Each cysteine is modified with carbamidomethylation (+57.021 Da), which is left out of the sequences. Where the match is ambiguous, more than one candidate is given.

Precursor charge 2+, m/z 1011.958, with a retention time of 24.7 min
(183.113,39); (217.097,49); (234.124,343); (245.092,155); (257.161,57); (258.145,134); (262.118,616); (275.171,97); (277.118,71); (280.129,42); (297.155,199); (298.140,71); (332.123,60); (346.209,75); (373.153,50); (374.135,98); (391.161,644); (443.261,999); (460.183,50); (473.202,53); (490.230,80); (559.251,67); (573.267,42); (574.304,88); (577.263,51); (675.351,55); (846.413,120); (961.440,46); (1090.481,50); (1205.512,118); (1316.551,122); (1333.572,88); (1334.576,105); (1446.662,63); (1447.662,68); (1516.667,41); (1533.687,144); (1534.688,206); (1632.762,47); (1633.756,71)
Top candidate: NFEVSIQDEDGNTMPAQK (firm, 99%)
Modified residues: none
Calculated mass: 2021.9000 Da
Intensity explained: 94%
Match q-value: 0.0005
Protein: Uncharacterized protein (Cthe_1837, A3DGH9)
Residues: 91-108
Organism: Acetivibrio thermocellus
Stretches of unproven order: N1-F2, G11-N12, Q17-K18
Peak labels:
ion	m/z
a2+	234.124
b2-NH3+	245.092
y2-H2O+	257.161
y2-NH3+	258.145
b2+	262.118
y2+	275.171
int. FE	277.118
int. PAQ	297.155
y3+	346.209
b3-H2O+	373.153
b3-NH3+	374.135
b3+	391.161
y4+	443.261
b4-NH3+	473.202
b4+	490.230
b5-H2O+	559.251
y5+	574.304
b5+	577.263
y6+	675.351
y8+	846.413
y9+	961.440
y10+	1090.481
y11+	1205.512
y12-NH3+	1316.551
y12+	1333.572
y12+ isotope	1334.576
y13+	1446.662
y13+ isotope	1447.662
y14-NH3+	1516.667
y14+	1533.687
y14+ isotope	1534.688
y15+	1632.762
y15+ isotope	1633.756

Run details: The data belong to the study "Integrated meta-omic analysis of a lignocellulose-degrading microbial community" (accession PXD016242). Conditions of this sample: organism: SEM1b microbial consortium (Ruminiclostridium thermocellum, Coprothermobacter proteolyticus, Methanothermobacter thermautotrophicus and others); material: cells from culture; medium: spruce cellulose medium; time: 13 h. Enzymatic digestion was performed using trypsin. The instrument was Q Exactive, and the fragmentation method was HCD.